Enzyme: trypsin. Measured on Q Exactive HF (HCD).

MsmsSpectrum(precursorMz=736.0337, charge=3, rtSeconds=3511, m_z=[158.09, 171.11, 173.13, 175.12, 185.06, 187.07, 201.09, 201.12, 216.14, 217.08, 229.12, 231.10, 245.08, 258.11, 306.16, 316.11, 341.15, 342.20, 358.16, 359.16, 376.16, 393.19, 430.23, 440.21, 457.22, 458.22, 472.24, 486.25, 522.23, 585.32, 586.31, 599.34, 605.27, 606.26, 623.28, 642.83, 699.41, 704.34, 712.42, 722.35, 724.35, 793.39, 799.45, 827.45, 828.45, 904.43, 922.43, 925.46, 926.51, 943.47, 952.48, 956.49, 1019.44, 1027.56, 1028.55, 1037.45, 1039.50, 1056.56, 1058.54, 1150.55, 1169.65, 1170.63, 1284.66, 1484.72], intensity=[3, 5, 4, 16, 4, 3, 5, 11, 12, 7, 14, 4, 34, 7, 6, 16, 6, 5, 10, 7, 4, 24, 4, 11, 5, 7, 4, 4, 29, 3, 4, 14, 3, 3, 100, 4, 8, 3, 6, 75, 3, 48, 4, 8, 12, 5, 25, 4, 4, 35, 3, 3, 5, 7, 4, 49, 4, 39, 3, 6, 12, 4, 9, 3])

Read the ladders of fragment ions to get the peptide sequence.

The precursor is at m/z 736.0337, its charge is 3+, and its neutral mass is 2205.079 Da.

With water plus a proton (19.018) as the starting point, the y ladder from the C-terminus reads:
y1 175.12: +156.10 = R
y2 306.16: +131.04 = M
y3 393.19: +87.03 = S
y4 522.23: +129.04 = E
y5 623.28: +101.05 = T
y6 722.35: +99.07 = V
y7 793.39: +71.04 = A
y8 922.43: +129.04 = E
y9 1037.45: +115.02 = D
y10 1150.55: +113.10 = L/I
Delta (MH+ - last y): 1055.54 = a gap that this step does not resolve

Reading the b ions from the N-terminus, with a proton (1.007) as the start:
b(n) 258.11: +257.10 = a gap that fits A + W, or C(+57.02) + P, or E + Q (order open)
b(n) 359.16: +101.05 = T
b(n) 458.22: +99.06 = V
b(n) 586.31: +128.09 = K
b(n) 699.41: +113.10 = L/I
b(n) 828.45: +129.04 = E
b(n) 943.47: +115.02 = D
b(n) 1056.56: +113.09 = L/I
b(n) 1169.65: +113.09 = L/I
b(n) 1284.66: +115.01 = D
b(n) 1484.72: +200.06 = a gap that fits A + E (order open)

That gives <gap 257.10>TVKLEDLLDEAVTESMR; these steps do not settle the rest. I and L are not distinguished.

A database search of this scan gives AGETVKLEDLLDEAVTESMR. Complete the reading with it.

257.10 = AGE (calculated 257.101)
Total: 2205.083 Da calculated, 2205.079 Da from the precursor.

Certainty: almost certain
Fragment assignments: 158.09: y1-NH3 | 171.11: internal AV | 173.13: internal TV-CO | 175.12: y1 | 187.07: internal GE | 201.09: internal EA | 201.12: internal TV | 217.08: internal ES | 229.12: internal DL | 231.10: internal ET | 245.08: internal ED | 258.11: b3 | 306.16: y2 | 316.11: internal DEA | 341.15: b4-H2O | 342.20: internal DLL | 358.16: internal LED | 359.16: b4 | 376.16: y3-NH3 | 393.19: y3 | 430.23: a5 | 440.21: b5-H2O | 458.22: b5 | 472.24: b9²⁺ | 486.25: internal KLED | 522.23: y4 | 585.32: b11²⁺ | 586.31: b6 | 605.27: y5-H2O | 606.26: y5-NH3 | 623.28: y5 | 642.83: b12²⁺ | 699.41: b7 | 704.34: y6-H2O | 722.35: y6 | 793.39: y7 | 828.45: b8 | 904.43: y8-H2O | 922.43: y8 | 925.46: b9-H2O | 943.47: b9 | 1019.44: y9-H2O | 1037.45: y9 | 1039.50: y18²⁺ | 1056.56: b10 | 1150.55: y10 | 1169.65: b11 | 1284.66: b12 | 1484.72: b14